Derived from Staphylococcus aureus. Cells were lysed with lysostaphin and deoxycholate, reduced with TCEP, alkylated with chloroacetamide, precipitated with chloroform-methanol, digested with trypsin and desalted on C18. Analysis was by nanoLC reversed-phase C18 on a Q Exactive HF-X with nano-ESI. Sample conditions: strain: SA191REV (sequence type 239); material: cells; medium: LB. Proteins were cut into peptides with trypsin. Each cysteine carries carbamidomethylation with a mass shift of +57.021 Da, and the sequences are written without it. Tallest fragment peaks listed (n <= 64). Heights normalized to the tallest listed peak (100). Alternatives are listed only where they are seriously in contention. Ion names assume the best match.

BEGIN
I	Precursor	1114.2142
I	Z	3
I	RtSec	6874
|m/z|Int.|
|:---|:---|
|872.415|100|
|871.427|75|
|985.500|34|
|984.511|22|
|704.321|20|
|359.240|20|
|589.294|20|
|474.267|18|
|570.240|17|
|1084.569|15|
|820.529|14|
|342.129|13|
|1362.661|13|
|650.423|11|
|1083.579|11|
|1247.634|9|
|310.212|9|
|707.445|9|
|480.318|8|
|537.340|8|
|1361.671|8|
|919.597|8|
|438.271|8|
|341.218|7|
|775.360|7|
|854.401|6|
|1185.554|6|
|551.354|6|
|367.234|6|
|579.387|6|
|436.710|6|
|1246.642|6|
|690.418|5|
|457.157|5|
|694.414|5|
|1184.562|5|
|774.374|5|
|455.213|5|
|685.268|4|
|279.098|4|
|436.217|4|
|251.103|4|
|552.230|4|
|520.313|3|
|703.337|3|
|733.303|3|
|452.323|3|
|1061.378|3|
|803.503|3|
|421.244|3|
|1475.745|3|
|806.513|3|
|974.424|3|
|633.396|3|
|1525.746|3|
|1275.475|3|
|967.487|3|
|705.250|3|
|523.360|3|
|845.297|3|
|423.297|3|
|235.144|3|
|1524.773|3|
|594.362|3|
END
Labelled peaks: 359.24 is y3, 474.27 is y4, 589.29 is y5, 704.32 is y6, 775.36 is y7, 872.42 is y8, 436.71 is y8²⁺, 985.50 is y9, 1084.57 is y10, 1247.63 is y11, 1362.66 is y12, 1475.75 is y13, 341.22 is b3, 438.27 is b4, 551.35 is b5, 650.42 is b6, 707.45 is b7, 820.53 is b8, 919.60 is b9, 1524.77 is b14, 854.40 is y8-H2O, 967.49 is y9-H2O, 421.24 is b4-NH3, 633.40 is b6-NH3, 690.42 is b7-NH3, 803.50 is b8-NH3, 523.36 is a5, 251.10 is internal DY-CO, 279.10 is internal DY, 310.21 is internal PIV, 342.13 is internal PDE, 367.23 is internal PIVG, 423.30 is internal IPIV, 455.21 is internal PDEI, 457.16 is internal DPDE, 480.32 is internal PIVGI, 570.24 is internal PDEID, 579.39 is internal PIVGIV, 733.30 is internal PDEIDY
Possible sequences: {"LNIPIVGIVDTNCDPDEIDYVIPAN(deam)DDAIR": "65%", "LNIPIVGIVDTN(deam)CDPDEIDYVIPANDDAIR": "10%", "LNIPIVGIVDTNCDPDEIDYVIPANDDAIR at M+1": "5%"}
From protein: Small ribosomal subunit protein uS2 (rpsB, P66543)
Neutral mass: 3339.621 Da